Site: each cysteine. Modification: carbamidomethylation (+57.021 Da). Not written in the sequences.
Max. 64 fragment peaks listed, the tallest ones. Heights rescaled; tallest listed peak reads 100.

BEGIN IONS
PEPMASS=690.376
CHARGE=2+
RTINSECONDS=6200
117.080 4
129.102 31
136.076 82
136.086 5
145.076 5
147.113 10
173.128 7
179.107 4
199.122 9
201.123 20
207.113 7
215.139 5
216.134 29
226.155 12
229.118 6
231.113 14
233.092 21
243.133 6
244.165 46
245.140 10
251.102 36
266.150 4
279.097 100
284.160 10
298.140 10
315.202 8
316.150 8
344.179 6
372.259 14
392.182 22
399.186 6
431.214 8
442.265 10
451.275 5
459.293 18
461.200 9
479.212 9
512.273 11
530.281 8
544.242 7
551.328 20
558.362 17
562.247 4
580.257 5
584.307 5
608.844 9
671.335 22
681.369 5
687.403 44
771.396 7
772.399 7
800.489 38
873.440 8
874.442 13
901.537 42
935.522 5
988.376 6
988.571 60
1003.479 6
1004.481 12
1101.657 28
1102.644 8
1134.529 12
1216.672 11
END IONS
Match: YDLSTIEVSKPK [99%]
Modifications: none
Calculated monoisotopic mass: 1378.7344 Da
Share of listed intensity explained: 77%
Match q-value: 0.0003
Taxon: Physcomitrium patens
Peak identities: 129.102 y(1)-H2O | 136.076 Y immonium | 147.113 y(1) | 173.128 internal LS-CO | 201.123 internal LS | 215.139 internal TI | 216.134 internal SK | 226.155 y(2)-H2O | 229.118 internal DL | 243.133 internal IE | 244.165 y(2) | 251.102 a(2) | 279.097 b(2) | 298.140 internal DLS-H2O | 315.202 internal VSK | 316.150 internal DLS | 344.179 internal TIE | 372.259 y(3) | 392.182 b(3) | 431.214 internal STIE | 442.265 y(4)-NH3 | 451.275 y(8) 2+ | 459.293 y(4) | 461.200 b(4)-H2O | 479.212 b(4) | 551.328 y(10) 2+ | 558.362 y(5) | 562.247 b(5)-H2O | 580.257 b(5) | 608.844 y(11) 2+ | 681.369 prec-H2O 2+ | 687.403 y(6) | 800.489 y(7) | 901.537 y(8) | 988.571 y(9) | 1101.657 y(10) | 1216.672 y(11)

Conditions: The origin of the sample is Physcomitrium patens. Sample details: material: protonema; treatment: high light; time: 1 h; mixed genotypes: wild type background (plastid roGFP2 sensor line) and gr1 knockout. Protease used: trypsin. Note that the data were acquired on Q Exactive with HCD fragmentation.